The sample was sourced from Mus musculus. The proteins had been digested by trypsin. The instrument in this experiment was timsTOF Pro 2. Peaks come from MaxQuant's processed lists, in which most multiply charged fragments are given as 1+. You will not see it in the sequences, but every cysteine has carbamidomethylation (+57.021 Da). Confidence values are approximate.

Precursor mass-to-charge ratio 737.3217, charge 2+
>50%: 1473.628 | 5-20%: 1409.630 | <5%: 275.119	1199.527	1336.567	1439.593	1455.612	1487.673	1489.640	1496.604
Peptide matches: {"HHEYYLHM(+15.99)DGR": "toss-up"}
Neutral mass: 1472.629 Da
Peak annotations: 1199.527 is y9, 1336.567 is y10, 1473.628 is precursor